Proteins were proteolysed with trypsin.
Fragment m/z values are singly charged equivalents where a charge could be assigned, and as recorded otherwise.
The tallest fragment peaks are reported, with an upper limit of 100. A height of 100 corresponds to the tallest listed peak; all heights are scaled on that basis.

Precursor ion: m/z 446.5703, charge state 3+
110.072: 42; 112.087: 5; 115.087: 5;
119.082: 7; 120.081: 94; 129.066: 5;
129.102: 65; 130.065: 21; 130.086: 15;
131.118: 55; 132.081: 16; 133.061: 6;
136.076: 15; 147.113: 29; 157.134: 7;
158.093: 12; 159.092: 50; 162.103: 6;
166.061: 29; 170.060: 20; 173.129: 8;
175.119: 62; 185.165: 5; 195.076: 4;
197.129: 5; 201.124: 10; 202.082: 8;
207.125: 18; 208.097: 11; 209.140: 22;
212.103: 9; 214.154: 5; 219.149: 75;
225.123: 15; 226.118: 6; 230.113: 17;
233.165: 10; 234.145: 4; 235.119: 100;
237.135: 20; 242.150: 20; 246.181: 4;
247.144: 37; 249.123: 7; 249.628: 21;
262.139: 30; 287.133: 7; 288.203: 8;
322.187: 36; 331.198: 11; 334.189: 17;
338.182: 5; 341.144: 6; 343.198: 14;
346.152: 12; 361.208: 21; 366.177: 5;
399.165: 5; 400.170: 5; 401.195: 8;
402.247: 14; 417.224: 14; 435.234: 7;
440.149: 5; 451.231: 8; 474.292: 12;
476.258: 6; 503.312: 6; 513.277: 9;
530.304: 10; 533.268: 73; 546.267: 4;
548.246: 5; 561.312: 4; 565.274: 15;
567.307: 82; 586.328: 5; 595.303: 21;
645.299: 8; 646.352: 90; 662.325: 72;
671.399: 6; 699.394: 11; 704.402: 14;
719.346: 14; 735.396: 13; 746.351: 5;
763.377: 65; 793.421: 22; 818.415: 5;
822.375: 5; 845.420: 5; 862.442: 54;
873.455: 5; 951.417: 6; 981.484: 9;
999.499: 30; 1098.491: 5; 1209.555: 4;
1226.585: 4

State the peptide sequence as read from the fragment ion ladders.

Taking the precursor at m/z 446.5703 with its charge of 3+, we get a neutral mass of 1336.689 Da.

y series (read from the C-terminus; start 19.018, water plus a proton):
y1 175.119: +156.101 = R
y2 322.187: +147.068 = F
y3 451.231: +129.044 = E
y4 565.274: +114.043 = N
y5 662.325: +97.051 = P
y6 763.377: +101.052 = T
y7 862.442: +99.065 = V
y8 999.499: +137.057 = H
Intact peptide (MH+) less the final y ion: 338.20 = a gap, left open

b series, read from the N-terminus, beginning at a proton (1.007):
b2 242.150: +241.143 = a gap (could be L/I + Q, in either order)
b4 476.258: +234.108 = a gap (could be A + Y, or F + S, or H + P, in either order)

The complement of y 999.499 lies 97.05 from b 242.150: P

Reading, N- to C-terminus: [gap 241.143]PHVTPNEFR (unresolved stretches are given as masses).

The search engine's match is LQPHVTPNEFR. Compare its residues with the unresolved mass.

Gap 241.143 -> LQ (241.143)
Total: 1336.689 Da calculated, 1336.689 Da from the precursor.

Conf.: confident, 99%
Peak labels: 110.072 immonium H; 112.087 immonium R-NH3; 120.081 immonium F; 158.093 y1-NH3+; 175.119 y1+; 214.154 a2+; 225.123 b2-NH3+; 226.118 y3++; 242.150 b2+; 322.187 y2+; 334.189 internal PHV; 338.182 internal HVT; 341.144 internal PNE; 435.234 b8-H2O++; 451.231 y3+; 476.258 b4+; 548.246 y4-NH3+; 565.274 y4+; 645.299 y5-NH3+; 662.325 y5+; 746.351 y6-NH3+; 763.377 y6+; 845.420 y7-NH3+; 862.442 y7+; 981.484 y8-H2O+; 999.499 y8+